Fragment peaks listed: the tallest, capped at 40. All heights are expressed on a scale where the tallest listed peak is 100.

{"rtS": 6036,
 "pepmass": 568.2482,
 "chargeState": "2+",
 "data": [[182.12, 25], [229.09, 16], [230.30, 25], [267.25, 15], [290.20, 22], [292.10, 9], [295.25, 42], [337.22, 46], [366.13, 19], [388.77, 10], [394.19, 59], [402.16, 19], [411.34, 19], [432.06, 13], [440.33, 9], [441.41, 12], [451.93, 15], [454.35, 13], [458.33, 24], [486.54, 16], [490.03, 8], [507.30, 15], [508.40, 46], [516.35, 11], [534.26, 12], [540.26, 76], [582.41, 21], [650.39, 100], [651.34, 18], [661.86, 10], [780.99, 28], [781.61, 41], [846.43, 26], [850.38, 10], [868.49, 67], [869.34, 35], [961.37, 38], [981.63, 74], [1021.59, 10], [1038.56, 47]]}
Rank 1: PGLSMC[Carbamidomethyl]AEDR
Assignment confidence: almost certain
Modified residues: carbamidomethylation on C6; Calculated mass: 1134.4798 Da; Precursor error: +1.8 ppm; Bonds covered: 7 of 9; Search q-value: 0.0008; Taxon: Homo sapiens; Neutral mass: 1134.482 Da; Cleavage: one end was not made by the enzyme
Ions assigned: {"y2 +DR": 290.20, "y5 +C[Carbamidomethyl]AE": 650.39, "y6 +M": 781.61, "y7 +S": 868.49, "y8 +L": 981.63, "y9 +G": 1038.56, "b5": 486.54, "b8 +C[Carbamidomethyl]AE": 846.43, "b9 +D": 961.37, "y7-H2O": 850.38, "y9-NH3": 1021.59, "b4-H2O": 337.22, "a5": 458.33, "y5 iso1": 651.34, "y7 iso1": 869.34}

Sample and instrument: The specimen is from Homo sapiens. Sample conditions: material: blood plasma, immunodepleted of 14 abundant proteins. Cleavage enzyme: trypsin. Spectra were acquired by CID fragmentation; the instrument was LTQ Orbitrap Elite. Low-resolution MS/MS; allow 0.5 m/z on fragment masses.